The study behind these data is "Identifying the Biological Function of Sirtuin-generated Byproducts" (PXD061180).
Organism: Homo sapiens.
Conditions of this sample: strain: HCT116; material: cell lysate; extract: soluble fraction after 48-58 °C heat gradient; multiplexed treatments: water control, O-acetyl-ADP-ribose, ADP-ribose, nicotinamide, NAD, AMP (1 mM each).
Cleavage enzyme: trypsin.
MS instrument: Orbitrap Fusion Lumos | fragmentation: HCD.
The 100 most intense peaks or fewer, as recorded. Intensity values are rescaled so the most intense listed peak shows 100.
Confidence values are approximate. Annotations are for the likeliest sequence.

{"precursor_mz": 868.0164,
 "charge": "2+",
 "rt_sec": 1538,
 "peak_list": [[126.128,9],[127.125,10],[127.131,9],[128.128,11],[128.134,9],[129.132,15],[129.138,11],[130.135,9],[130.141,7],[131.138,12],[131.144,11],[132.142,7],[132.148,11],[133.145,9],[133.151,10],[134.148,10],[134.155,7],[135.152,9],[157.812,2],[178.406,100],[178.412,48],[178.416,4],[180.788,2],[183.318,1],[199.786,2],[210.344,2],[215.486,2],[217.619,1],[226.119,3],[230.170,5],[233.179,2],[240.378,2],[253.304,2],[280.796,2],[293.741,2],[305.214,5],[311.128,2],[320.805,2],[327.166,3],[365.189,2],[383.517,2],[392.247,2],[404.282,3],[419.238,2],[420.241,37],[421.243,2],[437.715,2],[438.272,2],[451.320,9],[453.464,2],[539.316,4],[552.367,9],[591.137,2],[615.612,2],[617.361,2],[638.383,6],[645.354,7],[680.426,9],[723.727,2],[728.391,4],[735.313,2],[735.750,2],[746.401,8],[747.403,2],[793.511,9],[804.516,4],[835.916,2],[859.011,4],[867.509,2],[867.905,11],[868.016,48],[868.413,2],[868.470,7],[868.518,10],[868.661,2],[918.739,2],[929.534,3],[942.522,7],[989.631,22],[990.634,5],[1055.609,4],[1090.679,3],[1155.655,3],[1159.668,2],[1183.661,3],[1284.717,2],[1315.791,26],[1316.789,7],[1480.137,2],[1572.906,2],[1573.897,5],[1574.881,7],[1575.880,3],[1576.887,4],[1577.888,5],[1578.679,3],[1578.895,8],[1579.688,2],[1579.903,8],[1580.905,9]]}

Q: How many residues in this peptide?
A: Residue count: 10.

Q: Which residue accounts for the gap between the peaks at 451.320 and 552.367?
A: For a gap of 101.047, the match is threonine (T), with residue mass 101.048.

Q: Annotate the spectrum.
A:
- 451.320: y1 +K(tmtpro)
- 552.367: y2 +T
- 680.426: y3 +Q
- 793.511: y4 +L
- 989.631: y6 +PV
- 1090.679: y7 +T
- 1315.791: y9 +PQ
- 420.241: b1 +(tmtpro)-D
- 645.354: b3 +PQ
- 746.401: b4 +T
- 942.522: b6 +PV
- 1055.609: b7 +L
- 1183.661: b8 +Q
- 1284.717: b9 +T
- 728.391: b4-H2O
- 392.247: a1
- 617.361: a3
- 859.011: p-H2O²⁺
- 868.016: p²⁺
- 327.166: internal-PQT
- 438.272: internal-PVLQ
- 539.316: internal-PVLQT
- 305.214: tag ion
- 126.128: reporter
- 127.125: reporter
- 127.131: reporter
- 128.128: reporter
- 128.134: reporter
- 129.132: reporter
- 129.138: reporter
- 130.135: reporter
- 130.141: reporter
- 131.138: reporter
- 131.144: reporter
- 132.142: reporter
- 132.148: reporter
- 133.145: reporter
- 133.151: reporter
- 134.148: reporter
- 134.155: reporter
- 135.152: reporter
- 421.243: b1 iso1
- 747.403: b4 iso1
- 868.518: p²⁺ iso1
- 990.634: y6 iso1
- 1316.789: y9 iso1

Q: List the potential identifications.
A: (tmtpro)-DPQTPVLQTK(tmtpro) (99%)

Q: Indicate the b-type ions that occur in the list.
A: b1, b3, b4, b6, b7, b8 and b9.

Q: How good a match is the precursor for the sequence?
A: +0.6 ppm, based on a calculated m/z of 868.0159.

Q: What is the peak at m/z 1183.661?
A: The peak at m/z 1183.661 is b8: the first 8 residues (DPQTPVLQ), charge 1+.

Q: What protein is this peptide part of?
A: Targeting protein for Xklp2 (TPX2, Q9ULW0), residues 366 to 375.